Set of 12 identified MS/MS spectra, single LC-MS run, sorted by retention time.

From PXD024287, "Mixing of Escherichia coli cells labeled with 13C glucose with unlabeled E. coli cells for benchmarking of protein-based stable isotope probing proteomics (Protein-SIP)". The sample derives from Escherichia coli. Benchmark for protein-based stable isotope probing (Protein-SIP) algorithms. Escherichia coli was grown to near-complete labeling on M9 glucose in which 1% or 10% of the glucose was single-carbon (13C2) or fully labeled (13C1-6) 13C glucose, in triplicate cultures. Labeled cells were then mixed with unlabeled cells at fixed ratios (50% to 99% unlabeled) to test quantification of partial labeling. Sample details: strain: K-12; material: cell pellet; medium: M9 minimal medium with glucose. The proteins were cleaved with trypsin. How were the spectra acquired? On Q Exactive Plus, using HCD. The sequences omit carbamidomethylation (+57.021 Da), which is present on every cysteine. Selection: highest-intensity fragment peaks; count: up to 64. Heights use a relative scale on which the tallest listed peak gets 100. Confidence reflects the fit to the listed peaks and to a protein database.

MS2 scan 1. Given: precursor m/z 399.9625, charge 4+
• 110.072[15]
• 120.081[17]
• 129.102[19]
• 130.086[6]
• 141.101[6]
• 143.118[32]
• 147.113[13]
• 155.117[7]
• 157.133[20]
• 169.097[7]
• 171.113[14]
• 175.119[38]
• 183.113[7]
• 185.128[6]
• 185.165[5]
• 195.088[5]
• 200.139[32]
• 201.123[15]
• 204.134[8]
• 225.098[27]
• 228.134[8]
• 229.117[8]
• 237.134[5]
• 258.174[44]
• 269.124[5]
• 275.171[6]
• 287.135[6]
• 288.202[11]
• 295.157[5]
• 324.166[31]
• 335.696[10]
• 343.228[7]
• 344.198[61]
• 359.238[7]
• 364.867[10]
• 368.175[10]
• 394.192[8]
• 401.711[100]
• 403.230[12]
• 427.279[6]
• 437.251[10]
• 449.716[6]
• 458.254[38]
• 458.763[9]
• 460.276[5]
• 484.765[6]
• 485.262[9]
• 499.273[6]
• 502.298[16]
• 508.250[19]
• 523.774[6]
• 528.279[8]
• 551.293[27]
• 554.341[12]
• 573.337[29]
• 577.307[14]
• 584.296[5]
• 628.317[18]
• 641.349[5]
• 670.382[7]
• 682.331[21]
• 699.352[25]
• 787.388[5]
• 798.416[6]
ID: SHVINMLDGDALRR (prob. 99%)
Fragment matches: 110.072: immonium H, 157.133: int. AL-CO, 175.119: y1, 185.128: int. AL, 200.139: int. IN-CO, 201.123: int. LD-CO, 225.098: b2, 228.134: int. IN, 229.117: int. LD, 237.134: int. HV, 258.174: y4²⁺, 324.166: b3, 344.198: y6²⁺, 401.711: y7²⁺, 427.279: y3-NH3, 437.251: b4, 458.254: y8²⁺, 523.774: y9²⁺, 551.293: b5, 682.331: b6

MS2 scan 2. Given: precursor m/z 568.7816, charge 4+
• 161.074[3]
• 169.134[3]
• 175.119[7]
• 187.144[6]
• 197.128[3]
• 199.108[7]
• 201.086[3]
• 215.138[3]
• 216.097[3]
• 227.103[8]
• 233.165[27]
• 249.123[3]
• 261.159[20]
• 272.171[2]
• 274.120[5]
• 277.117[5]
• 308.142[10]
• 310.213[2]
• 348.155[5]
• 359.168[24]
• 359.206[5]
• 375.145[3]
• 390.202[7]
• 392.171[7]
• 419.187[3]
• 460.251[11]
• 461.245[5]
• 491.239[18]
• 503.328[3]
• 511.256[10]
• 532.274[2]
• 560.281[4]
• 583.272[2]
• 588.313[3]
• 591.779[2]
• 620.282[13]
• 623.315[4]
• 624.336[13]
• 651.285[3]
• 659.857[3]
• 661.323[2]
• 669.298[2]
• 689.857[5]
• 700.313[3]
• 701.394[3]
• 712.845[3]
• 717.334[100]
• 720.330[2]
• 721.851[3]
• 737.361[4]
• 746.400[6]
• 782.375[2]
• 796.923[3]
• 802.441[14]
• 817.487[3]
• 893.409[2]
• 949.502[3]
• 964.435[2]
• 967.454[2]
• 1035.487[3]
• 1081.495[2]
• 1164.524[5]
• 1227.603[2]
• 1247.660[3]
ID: IFEAAELSHQTNTLPEVCGR (prob. 99%)
Fragment matches: 175.119: y1, 187.144: int. TL-CO, 197.128: int. TL-H2O, 199.108: int. PE-CO, 201.086: int. EA, 215.138: int. TL, 216.097: int. TN, 227.103: int. PE, 233.165: a2, 249.123: int. FE-CO, 261.159: b2, 277.117: int. FE, 348.155: int. FEA, 359.168: y6²⁺, 375.145: y3-NH3, 390.202: b3, 392.171: y3, 491.239: y4, 532.274: b5, 620.282: y5, 661.323: b6, 700.313: y6-NH3, 712.845: b13-H2O²⁺, 717.334: y6, 721.851: b13²⁺, 1227.603: b11

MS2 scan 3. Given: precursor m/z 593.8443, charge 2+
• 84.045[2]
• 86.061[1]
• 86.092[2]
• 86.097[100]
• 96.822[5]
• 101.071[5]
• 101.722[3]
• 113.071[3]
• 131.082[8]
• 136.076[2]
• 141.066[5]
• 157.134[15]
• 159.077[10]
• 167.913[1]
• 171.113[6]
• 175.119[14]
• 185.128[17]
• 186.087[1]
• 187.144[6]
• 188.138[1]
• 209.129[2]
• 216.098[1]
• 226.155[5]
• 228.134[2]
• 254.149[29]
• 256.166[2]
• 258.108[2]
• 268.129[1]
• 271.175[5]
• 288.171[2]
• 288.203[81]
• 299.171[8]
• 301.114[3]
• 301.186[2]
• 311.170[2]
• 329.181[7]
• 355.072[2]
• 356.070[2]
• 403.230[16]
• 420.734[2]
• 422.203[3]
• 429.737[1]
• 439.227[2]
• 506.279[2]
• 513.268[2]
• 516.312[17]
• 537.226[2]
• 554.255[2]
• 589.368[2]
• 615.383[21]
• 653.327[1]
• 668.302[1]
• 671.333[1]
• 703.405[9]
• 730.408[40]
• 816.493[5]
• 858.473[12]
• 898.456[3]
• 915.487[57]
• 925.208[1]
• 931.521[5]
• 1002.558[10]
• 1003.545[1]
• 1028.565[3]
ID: LAADLNTVLTR (prob. 98%)
Fragment matches: 86.097: immonium L/I, 157.134: a2, 175.119: y1, 185.128: b2, 256.166: b3, 258.108: int. AAD, 589.368: y5, 703.405: y6, 816.493: y7, 931.521: y8, 1002.558: y9
Probable co-eluting peptide: GTLGQDVIDIR, charge 2, m/z 593.83; its peaks: 159.077: b2, 288.203: y2, 329.181: b4, 403.230: y3, 516.312: y4, 615.383: y5, 671.333: b7, 730.408: y6, 858.473: y7, 915.487: y8

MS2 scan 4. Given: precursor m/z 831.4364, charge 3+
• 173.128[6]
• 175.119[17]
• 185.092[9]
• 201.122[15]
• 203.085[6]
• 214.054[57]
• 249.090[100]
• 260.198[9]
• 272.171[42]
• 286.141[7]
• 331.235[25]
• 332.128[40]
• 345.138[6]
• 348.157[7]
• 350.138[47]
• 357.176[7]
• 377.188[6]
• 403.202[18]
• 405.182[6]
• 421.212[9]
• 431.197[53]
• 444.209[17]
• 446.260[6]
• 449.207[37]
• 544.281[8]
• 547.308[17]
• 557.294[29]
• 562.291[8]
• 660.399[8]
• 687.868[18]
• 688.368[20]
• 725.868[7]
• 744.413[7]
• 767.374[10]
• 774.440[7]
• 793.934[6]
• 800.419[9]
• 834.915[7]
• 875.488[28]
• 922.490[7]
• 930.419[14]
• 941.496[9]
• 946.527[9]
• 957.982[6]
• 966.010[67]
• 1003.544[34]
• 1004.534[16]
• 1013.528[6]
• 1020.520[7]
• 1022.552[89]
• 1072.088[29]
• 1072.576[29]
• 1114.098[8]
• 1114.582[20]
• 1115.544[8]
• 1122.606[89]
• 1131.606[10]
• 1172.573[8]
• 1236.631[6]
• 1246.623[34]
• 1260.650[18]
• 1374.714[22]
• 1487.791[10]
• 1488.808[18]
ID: TM(+15.99)TVISEQVIKDQGATNLTDALK (prob. 99%)
Fragment matches: 173.128: int. TV-CO, 185.092: b2-CH4SO, 201.122: int. TV, 249.090: b2, 260.198: y2, 286.141: b3-CH4SO, 331.235: y3, 332.128: b3-H2O, 348.157: int. M(+15.99)TV, 350.138: b3, 357.176: int. EQV, 421.212: a4, 431.197: b4-H2O, 444.209: int. SEQV, 446.260: y4, 449.207: b4, 544.281: b5-H2O, 547.308: y5, 557.294: y11-H2O²⁺, 562.291: b5, 660.399: y6, 687.868: y13²⁺, 688.368: y13²⁺ 13C, 744.413: y14²⁺, 774.440: y7, 793.934: y15²⁺, 800.419: b15-H2O²⁺, 875.488: y8, 922.490: y17²⁺, 941.496: b9-CH4SO, 946.527: y9, 966.010: y18²⁺, 1003.544: y10, 1013.528: y19-H2O²⁺, 1022.552: y19²⁺, 1072.088: y20²⁺, 1114.098: y21-NH3²⁺, 1114.582: y11-NH3, 1122.606: y21²⁺, 1131.606: y11, 1246.623: y12, 1374.714: y13, 1487.791: y14

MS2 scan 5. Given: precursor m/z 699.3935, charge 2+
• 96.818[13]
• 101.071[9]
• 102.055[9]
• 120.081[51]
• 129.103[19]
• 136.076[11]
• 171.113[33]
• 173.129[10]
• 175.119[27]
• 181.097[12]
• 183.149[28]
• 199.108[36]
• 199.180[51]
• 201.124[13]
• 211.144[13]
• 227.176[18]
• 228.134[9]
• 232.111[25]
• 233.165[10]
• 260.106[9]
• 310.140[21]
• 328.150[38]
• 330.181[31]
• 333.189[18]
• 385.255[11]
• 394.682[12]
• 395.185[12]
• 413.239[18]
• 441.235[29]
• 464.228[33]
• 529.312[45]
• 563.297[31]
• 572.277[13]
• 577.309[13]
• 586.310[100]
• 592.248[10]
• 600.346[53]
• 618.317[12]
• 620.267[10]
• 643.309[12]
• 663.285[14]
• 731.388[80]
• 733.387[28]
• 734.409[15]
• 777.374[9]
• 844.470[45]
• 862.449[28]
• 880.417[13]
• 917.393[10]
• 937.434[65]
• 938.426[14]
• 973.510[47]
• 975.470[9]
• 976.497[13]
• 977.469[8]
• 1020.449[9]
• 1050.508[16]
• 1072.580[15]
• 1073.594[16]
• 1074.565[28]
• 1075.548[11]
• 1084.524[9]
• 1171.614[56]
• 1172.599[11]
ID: LLPTEIMAGSPIR (prob. 99%)
Fragment matches: 102.055: immonium E, 175.119: y1, 199.180: a2, 227.176: b2, 260.106: int. MAG, 310.140: int. PTE-H2O, 328.150: int. PTE, 385.255: y3, 441.235: int. LPTE, 529.312: y5, 572.277: int. PTEIM, 577.309: y11-H2O²⁺, 586.310: y11²⁺, 600.346: y6, 643.309: int. PTEIMA, 731.388: y7, 844.470: y8, 973.510: y9, 1074.565: y10, 1171.614: y11

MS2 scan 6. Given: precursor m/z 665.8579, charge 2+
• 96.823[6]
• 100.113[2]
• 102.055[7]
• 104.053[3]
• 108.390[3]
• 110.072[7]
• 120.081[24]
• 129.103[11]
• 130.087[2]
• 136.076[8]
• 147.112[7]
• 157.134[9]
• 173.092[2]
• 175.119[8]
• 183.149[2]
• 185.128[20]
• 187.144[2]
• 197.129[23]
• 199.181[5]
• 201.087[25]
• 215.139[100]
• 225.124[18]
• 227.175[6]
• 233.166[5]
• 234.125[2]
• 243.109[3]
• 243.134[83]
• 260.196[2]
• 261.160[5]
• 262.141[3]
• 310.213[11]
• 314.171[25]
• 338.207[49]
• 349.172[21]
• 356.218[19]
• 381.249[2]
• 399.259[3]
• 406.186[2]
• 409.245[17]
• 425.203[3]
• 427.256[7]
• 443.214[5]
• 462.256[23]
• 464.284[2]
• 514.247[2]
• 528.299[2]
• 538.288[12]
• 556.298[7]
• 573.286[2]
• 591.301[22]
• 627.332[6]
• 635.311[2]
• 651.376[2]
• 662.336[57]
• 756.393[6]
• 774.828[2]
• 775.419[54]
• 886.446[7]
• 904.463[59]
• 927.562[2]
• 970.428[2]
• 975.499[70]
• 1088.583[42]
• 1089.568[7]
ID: ELLAEIAELSDK (prob. 99%)
Fragment matches: 102.055: a1, 129.103: y1-H2O, 130.087: y1-NH3, 147.112: y1, 157.134: int. LA-CO, 173.092: int. AE-CO, 185.128: int. LA, 199.181: int. LL-CO, 201.087: int. AE, 215.139: a2, 225.124: b2-H2O, 227.175: int. LL, 243.134: b2, 262.141: y2, 314.171: int. LAE, 338.207: b3-H2O, 349.172: y3, 356.218: b3, 399.259: a4, 409.245: b4-H2O, 427.256: b4, 443.214: int. EIAE, 462.256: y4, 528.299: a5, 538.288: b5-H2O, 556.298: b5, 573.286: y5-H2O, 591.301: y5, 651.376: b6-H2O, 662.336: y6, 775.419: y7, 886.446: y8-H2O, 904.463: y8, 975.499: y9, 1088.583: y10

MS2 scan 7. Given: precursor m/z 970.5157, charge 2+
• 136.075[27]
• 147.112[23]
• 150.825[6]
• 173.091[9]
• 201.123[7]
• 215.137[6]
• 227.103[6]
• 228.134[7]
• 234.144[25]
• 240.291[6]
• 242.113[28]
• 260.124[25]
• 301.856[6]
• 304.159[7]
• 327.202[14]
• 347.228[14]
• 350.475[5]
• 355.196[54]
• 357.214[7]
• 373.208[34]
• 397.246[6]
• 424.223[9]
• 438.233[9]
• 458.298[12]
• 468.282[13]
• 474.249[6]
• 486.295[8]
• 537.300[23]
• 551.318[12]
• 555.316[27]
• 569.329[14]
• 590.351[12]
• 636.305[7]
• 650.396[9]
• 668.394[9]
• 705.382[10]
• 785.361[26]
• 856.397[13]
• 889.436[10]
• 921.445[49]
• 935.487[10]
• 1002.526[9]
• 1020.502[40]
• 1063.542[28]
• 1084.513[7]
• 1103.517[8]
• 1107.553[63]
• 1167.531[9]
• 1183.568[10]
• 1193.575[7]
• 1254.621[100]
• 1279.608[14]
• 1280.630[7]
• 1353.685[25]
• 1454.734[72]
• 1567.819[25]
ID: TASLITVFSVSEDGSVLSK (prob. 99%)
Fragment matches: 147.112: y1, 173.091: b2, 201.123: int. SL, 215.137: int. IT, 234.144: y2, 242.113: b3-H2O, 260.124: b3, 347.228: y3, 355.196: b4-H2O, 357.214: int. GSVL, 373.208: b4, 458.298: a5, 468.282: b5-H2O, 486.295: b5, 569.329: b6-H2O, 590.351: y6, 668.394: b7-H2O, 705.382: y7, 921.445: y9, 1107.553: y11, 1254.621: y12, 1353.685: y13, 1454.734: y14, 1567.819: y15

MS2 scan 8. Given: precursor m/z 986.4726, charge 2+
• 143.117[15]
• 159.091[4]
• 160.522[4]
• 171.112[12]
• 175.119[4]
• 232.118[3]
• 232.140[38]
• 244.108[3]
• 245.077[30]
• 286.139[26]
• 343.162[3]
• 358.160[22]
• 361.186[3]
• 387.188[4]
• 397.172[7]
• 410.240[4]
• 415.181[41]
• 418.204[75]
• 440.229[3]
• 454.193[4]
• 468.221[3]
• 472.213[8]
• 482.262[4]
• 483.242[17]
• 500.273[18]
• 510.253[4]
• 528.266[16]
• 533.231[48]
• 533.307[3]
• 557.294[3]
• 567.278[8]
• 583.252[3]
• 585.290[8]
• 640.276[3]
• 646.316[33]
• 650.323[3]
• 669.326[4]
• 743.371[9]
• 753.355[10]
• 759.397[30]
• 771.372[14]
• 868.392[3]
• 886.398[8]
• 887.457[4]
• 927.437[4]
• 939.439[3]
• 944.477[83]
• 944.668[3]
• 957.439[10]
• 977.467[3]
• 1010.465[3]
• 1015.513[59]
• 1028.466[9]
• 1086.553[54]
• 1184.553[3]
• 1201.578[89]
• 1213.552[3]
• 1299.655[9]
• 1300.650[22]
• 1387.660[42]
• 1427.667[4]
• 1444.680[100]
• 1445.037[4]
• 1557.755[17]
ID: GLDELGWDAAGQLIDGEGR (prob. 99%)
Fragment matches: 143.117: a2, 159.091: immonium W, 171.112: b2, 175.119: y1, 232.140: y2, 244.108: int. GW, 245.077: int. DE, 286.139: b3, 358.160: int. LDE, 361.186: y3, 387.188: a4, 397.172: b4-H2O, 415.181: b4, 418.204: y4, 500.273: a5, 510.253: b5-H2O, 528.266: b5, 533.231: y5, 557.294: a6, 567.278: b6-H2O, 585.290: b6, 646.316: y6, 743.371: a7, 753.355: b7-H2O, 759.397: y7, 771.372: b7, 868.392: b8-H2O, 886.398: b8, 887.457: y8, 944.477: y9, 957.439: b9, 977.467: parent-H2O²⁺, 1010.465: b10-H2O, 1015.513: y10, 1028.466: b10, 1086.553: y11, 1184.553: y12-NH3, 1201.578: y12, 1213.552: b12, 1387.660: y13, 1427.667: y14-NH3, 1444.680: y14, 1557.755: y15

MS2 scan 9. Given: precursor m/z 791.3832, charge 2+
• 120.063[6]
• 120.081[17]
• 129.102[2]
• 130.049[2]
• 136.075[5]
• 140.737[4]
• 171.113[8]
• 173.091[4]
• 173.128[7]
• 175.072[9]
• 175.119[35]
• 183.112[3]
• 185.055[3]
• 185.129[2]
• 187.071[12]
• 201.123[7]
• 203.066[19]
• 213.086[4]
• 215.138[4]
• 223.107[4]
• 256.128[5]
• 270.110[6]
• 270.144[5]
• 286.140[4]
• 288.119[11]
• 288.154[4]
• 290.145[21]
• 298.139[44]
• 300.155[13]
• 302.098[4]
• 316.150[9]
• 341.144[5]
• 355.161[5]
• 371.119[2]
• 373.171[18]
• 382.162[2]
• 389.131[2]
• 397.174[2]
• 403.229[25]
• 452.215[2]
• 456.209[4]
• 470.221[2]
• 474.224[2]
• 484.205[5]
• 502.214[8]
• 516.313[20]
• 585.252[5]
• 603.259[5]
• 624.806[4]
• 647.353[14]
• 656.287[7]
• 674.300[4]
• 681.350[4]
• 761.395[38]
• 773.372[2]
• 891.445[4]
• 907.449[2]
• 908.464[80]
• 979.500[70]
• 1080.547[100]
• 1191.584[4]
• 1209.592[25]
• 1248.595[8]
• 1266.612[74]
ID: DSLGETAFNMLLDR (prob. 99%)
Fragment matches: 120.081: immonium F, 171.113: int. LG, 173.091: int. TA, 173.128: int. SL-CO, 175.072: a2, 175.119: y1, 183.112: int. SL-H2O, 185.055: b2-H2O, 187.071: int. GE, 201.123: int. SL, 203.066: b2, 270.110: int. GET-H2O, 288.119: int. GET, 288.154: a3, 290.145: y2, 298.139: b3-H2O, 300.155: int. LGE, 316.150: b3, 355.161: b4-H2O, 373.171: b4, 403.229: y3, 484.205: b5-H2O, 502.214: b5, 516.313: y4, 585.252: b6-H2O, 603.259: b6, 624.806: y11-H2O²⁺, 647.353: y5, 656.287: b7-H2O, 674.300: b7, 681.350: y12-H2O²⁺, 761.395: y6, 891.445: y7-NH3, 908.464: y7, 979.500: y8, 1080.547: y9, 1191.584: y10-H2O, 1209.592: y10, 1248.595: y11-H2O, 1266.612: y11

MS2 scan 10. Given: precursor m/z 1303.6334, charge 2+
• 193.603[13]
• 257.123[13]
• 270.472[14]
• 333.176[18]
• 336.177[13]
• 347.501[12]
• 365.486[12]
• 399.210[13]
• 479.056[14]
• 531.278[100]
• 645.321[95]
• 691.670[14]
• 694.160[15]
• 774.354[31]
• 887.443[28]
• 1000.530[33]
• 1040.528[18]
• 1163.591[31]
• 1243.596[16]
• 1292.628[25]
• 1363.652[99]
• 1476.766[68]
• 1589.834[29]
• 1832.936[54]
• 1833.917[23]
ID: SAVEQQMNELLAEYLLENPTDAK (prob. 99%)
Fragment matches: 257.123: int. QQ, 333.176: y3, 531.278: y5, 645.321: y6, 774.354: b7, 887.443: y8, 1000.530: y9, 1163.591: y10, 1243.596: b11, 1292.628: y11, 1363.652: y12, 1476.766: y13, 1589.834: y14, 1832.936: b16

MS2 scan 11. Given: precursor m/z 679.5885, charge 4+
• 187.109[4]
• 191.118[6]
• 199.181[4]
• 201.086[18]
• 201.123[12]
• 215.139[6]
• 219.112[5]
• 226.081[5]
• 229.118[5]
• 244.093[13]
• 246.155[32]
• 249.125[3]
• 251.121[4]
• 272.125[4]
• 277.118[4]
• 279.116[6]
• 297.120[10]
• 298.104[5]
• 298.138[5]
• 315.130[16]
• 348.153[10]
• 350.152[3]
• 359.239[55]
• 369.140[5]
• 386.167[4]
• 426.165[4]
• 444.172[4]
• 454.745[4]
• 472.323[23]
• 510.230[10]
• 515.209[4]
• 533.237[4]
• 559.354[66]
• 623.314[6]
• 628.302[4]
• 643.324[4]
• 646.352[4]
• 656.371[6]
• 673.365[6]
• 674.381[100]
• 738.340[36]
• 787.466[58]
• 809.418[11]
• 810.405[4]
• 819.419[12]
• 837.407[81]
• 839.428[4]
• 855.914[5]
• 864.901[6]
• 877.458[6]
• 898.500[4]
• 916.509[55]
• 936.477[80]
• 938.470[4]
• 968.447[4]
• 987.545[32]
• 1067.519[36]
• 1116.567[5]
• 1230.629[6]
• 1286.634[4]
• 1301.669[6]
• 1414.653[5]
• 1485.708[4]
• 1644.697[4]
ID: VSDHALDVVMFAEANEAELDSILAR (prob. 99%)
Fragment matches: 187.109: b2, 191.118: int. FA-CO, 201.086: int. AE, 201.123: int. SI, 219.112: int. FA, 226.081: int. NE-H2O, 229.118: int. LD, 244.093: int. NE, 246.155: y2, 251.121: int. MF-CO, 272.125: int. AEA, 279.116: int. MF, 297.120: int. EAN-H2O, 315.130: int. EAN, 348.153: int. FAE, 350.152: int. MFA, 359.239: y3, 386.167: int. AEAN, 444.172: int. EANE, 472.323: y4, 510.230: b5, 559.354: y5, 623.314: b6, 656.371: y6-H2O, 674.381: y6, 738.340: b7, 787.466: y7, 809.418: a8, 837.407: b8, 864.901: b16²⁺, 898.500: y8-H2O, 916.509: y8, 936.477: b9, 987.545: y9, 1067.519: b10, 1230.629: y11, 1301.669: y12, 1414.653: b13, 1485.708: b14

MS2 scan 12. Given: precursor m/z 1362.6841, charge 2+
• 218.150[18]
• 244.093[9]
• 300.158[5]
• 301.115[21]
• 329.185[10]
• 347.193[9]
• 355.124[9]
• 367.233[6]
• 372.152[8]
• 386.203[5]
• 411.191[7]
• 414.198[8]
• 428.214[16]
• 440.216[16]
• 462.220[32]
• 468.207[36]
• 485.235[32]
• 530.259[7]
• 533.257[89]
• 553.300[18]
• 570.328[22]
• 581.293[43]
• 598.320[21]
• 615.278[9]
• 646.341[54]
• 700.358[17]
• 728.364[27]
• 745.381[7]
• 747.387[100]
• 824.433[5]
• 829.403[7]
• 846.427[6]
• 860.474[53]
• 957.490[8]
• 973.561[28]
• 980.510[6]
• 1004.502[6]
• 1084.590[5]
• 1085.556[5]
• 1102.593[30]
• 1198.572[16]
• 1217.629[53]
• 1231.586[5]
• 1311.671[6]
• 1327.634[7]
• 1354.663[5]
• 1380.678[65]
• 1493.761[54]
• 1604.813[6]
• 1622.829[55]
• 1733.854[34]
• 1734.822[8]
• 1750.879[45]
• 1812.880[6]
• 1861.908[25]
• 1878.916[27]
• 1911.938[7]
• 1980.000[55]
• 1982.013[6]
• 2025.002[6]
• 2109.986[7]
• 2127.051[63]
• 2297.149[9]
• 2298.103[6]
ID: LANEGIFTQQELYDELLTLADEAK (prob. 99%)
Fragment matches: 218.150: y2, 244.093: int. NE, 300.158: int. EGI, 301.115: int. NEG, 329.185: y3-H2O, 347.193: y3, 372.152: int. ANEG, 411.191: b4-NH3, 414.198: int. NEGI, 428.214: b4, 462.220: y4, 468.207: b5-NH3, 485.235: b5, 533.257: y5, 570.328: a6, 581.293: b6-NH3, 598.320: b6, 646.341: y6, 728.364: b7-NH3, 745.381: b7, 747.387: y7, 829.403: b8-NH3, 846.427: b8, 860.474: y8, 973.561: y9, 1084.590: y10-H2O, 1102.593: y10, 1217.629: y11, 1231.586: b11, 1327.634: b12-NH3, 1380.678: y12, 1493.761: y13, 1604.813: y14-H2O, 1622.829: y14, 1733.854: y15-NH3, 1750.879: y15, 1861.908: y16-NH3, 1878.916: y16, 1980.000: y17, 2127.051: y18, 2297.149: y20